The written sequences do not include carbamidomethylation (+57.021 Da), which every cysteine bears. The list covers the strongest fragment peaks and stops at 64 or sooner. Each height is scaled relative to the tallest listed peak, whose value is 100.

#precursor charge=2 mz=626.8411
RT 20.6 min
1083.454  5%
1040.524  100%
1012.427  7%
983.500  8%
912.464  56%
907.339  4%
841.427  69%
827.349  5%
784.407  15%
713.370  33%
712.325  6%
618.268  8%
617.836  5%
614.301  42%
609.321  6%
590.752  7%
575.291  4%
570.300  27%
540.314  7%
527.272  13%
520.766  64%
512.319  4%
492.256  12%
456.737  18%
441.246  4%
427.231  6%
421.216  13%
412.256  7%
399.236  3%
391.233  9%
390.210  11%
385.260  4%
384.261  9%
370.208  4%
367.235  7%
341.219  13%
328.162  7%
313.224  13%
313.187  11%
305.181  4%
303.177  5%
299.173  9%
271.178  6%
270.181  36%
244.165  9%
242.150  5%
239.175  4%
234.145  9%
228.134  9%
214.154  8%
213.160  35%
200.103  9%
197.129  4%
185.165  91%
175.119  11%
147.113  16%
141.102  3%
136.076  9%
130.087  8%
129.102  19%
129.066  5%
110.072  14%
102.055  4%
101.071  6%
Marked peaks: y1 +R at 175.12, y2 +Q at 303.18, y3 +S at 390.21, y4 +H at 527.27, y5 +S at 614.30, y6 +V at 713.37, y7 +A at 784.41, y8 +G at 841.43, y8^2+ at 421.22, y9 +A at 912.46, y9^2+ at 456.74, y10 +A at 983.50, y10^2+ at 492.26, y11 +G at 1040.52, y11^2+ at 520.77, y12^2+ +V at 570.30, b2 +LV at 213.16, b3 +G at 270.18, b4 +A at 341.22, b5 +A at 412.26, b7 +GA at 540.31, a2 at 185.17, a4 at 313.22, a5 at 384.26, a7 at 512.32, p-H2O^2+ at 617.84, GA internal at 129.07, GAA internal at 200.10, VGA internal at 228.13, VGAA internal at 299.17, imm. Q at 101.07, imm. H at 110.07
First choice: LVGAAGAVSHSQR (0.99)
PTMs: none | Chemical formula: C52H89N19O17 | Explained intensity: 78% | Backbone bonds with an ion: 12 of 12 | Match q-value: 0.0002 | Precursor neutral mass: 1251.668 Da

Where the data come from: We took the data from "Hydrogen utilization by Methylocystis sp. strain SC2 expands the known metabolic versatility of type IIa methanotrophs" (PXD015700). Sample from Methylocystis hydrogenophila. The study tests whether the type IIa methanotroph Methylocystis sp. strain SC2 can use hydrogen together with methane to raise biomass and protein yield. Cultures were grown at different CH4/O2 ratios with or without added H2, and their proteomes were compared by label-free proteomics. The sample: strain: SC2; material: cells. The sample was digested using trypsin. Tandem mass spectra were obtained on Q Exactive.